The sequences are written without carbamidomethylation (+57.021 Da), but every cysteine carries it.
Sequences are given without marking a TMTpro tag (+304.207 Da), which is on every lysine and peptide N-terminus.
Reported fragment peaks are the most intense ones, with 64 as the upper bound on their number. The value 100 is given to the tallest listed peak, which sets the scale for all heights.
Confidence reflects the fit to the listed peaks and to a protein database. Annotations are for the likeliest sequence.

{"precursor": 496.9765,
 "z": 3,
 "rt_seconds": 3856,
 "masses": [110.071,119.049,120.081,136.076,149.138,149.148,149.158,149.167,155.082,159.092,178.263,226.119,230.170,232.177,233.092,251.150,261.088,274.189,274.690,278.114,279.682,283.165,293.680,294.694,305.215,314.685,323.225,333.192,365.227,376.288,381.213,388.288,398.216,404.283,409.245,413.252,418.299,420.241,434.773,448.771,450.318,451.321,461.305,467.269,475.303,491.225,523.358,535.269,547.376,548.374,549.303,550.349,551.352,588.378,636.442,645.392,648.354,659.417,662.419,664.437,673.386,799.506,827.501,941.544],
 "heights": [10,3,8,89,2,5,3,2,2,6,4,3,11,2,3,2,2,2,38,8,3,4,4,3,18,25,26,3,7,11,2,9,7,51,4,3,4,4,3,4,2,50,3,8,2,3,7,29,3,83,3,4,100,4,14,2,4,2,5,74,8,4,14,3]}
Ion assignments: 451.321 = y1 +K, 548.374 = y2 +P, 274.690 = y2(2+), 662.419 = y3 +N, 404.283 = b1 +V, 551.352 = b2 +F, 664.437 = b3 +I, 827.501 = b4 +Y, 941.544 = b5 +N, 645.392 = y3-NH3, 376.288 = a1, 523.358 = a2, 636.442 = a3, 799.506 = a4, 278.114 = int. YN, 120.081 = imm(F), 136.076 = imm(Y), 305.215 = cleaved tag
Putative IDs:
1. VFIYNPK [99%]
Mods: only the fixed ones | Formula: C60[13C]14H115N11[15N]4O16 | Theoretical neutral mass: 1487.8997 Da | Error: +5.3 ppm | Share of listed intensity explained: 69% | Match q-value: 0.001 | From protein: Kelch-like protein 41 (Klhl41, A2AUC9) | Location: 465-471 | Taxon: Mus musculus | Measured neutral mass: 1487.908 Da | Order not fixed by the main ion series: none

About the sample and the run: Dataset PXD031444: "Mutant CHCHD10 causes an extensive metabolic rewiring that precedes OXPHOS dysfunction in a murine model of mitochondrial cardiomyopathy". The analysed material came from Mus musculus. Sample details: material: heart. Proteins were proteolysed with trypsin. Instrument: Orbitrap Fusion Lumos; fragmentation: HCD.